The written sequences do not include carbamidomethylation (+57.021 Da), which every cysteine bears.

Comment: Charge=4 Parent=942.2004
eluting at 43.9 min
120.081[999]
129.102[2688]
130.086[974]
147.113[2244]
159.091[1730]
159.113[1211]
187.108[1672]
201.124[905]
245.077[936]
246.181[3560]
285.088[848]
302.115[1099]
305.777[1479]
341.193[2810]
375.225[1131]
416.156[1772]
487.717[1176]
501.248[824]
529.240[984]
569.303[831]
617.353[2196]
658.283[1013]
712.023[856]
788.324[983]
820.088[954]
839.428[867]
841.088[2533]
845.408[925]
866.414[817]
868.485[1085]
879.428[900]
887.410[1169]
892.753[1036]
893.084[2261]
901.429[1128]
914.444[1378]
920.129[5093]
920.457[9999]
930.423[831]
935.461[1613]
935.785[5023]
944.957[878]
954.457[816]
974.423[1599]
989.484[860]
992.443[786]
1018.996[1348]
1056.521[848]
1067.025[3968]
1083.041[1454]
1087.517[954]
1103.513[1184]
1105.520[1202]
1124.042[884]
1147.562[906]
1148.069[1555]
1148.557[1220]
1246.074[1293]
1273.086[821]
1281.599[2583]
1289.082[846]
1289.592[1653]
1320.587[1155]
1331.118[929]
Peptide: VSN(deam)GAGTMSVSLVADENPFAQGALKSEDCFILDHGK - 80%
Fragment annotation: y1 = 147.11, y3 = 341.19, y5 = 569.30, y8 = 989.48, y11 = 1320.59, y15^2 = 845.41, y17^2 = 944.96, y19^2 = 1067.03, y20^2 = 1124.04, y22^2 = 1246.07, y23^2 = 1281.60, y24^2 = 1331.12, y26^3 = 954.46, b2 = 187.11, b11 = 992.44, b12 = 1105.52, y1-H2O = 129.10, y1-NH3 = 130.09, y23-NH3^2 = 1273.09, b9-H2O = 788.32, b11-H2O = 974.42, b12-H2O = 1087.52, a2 = 159.11, int(PFAQG) = 501.25, immonium F = 120.08

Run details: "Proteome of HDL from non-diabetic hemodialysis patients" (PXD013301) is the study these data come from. Taxonomy: Homo sapiens. The sample: material: HDL from plasma; clinical group: healthy control (potential kidney donor). Cleaved with trypsin. MS used: Q Exactive.